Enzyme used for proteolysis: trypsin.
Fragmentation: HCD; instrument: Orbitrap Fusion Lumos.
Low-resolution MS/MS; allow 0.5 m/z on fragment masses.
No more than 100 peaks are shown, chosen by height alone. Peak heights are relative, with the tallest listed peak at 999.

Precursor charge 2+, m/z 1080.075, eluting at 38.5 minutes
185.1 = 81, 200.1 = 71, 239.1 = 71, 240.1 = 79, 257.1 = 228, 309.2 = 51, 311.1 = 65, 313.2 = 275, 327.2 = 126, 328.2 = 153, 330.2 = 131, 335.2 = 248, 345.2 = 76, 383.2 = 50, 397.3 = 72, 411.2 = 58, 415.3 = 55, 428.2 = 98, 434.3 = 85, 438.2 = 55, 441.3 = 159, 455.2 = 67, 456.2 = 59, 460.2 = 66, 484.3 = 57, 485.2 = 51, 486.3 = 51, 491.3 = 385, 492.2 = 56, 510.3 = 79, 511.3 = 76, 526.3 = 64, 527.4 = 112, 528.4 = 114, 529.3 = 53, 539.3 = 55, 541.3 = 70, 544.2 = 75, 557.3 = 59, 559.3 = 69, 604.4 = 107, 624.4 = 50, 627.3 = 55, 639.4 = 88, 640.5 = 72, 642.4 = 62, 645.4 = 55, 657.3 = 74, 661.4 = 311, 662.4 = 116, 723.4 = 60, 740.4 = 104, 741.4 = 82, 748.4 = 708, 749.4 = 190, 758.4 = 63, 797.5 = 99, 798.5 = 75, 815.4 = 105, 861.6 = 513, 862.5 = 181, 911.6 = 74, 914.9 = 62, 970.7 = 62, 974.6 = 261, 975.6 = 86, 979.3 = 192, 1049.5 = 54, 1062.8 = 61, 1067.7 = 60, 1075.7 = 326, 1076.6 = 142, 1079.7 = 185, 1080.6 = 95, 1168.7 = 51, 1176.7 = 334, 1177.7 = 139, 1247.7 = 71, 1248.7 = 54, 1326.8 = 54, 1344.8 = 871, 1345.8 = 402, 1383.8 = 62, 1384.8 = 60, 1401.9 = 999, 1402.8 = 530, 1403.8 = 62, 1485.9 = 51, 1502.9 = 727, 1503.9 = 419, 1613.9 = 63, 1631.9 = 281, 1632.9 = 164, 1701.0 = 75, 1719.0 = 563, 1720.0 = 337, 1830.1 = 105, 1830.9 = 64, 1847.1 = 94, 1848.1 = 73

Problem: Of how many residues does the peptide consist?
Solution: Length: 22 residues.

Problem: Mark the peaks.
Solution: 185.1 = b2 | 313.2 = b3 | 335.2 = y3 | 434.3 = y4 | 441.3 = b4 | 491.3 = y5 | 492.2 = y5 M+1 | 510.3 = b5-18 | 528.4 = b5 | 529.3 = b5 M+1 | 604.4 = y6 | 624.4 = y13^2 | 639.4 = b6-18 | 657.3 = b6 | 661.4 = y7 | 662.4 = y7 M+1 | 740.4 = b7-18 | 748.4 = y8 | 749.4 = y8 M+1 | 758.4 = b7 | 797.5 = b8-18 | 815.4 = b8 | 861.6 = y9 | 862.5 = y9 M+1 | 974.6 = y10 | 975.6 = y10 M+1 | 979.3 = y20-18^2 | 1067.7 = b11-17 | 1075.7 = y11 | 1076.6 = y11 M+1 | 1168.7 = b12-17 | 1176.7 = y12 | 1177.7 = y12 M+1 | 1247.7 = y13 | 1248.7 = y13 M+1 | 1326.8 = y14-18 | 1344.8 = y14 | 1345.8 = y14 M+1 | 1401.9 = y15 | 1402.8 = y15 M+1 | 1485.9 = y16-17 | 1502.9 = y16 | 1503.9 = y16 M+1 | 1613.9 = y17-18 | 1631.9 = y17 | 1632.9 = y17 M+1 | 1701.0 = y18-18 | 1719.0 = y18 | 1720.0 = y18 M+1 | 1830.1 = y19-17 | 1830.9 = y19-17 M+1 | 1847.1 = y19 | 1848.1 = y19 M+1

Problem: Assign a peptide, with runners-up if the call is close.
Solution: IAQQSETGPATTIISGLGVGMK
Confidence: high
Other contenders: none in contention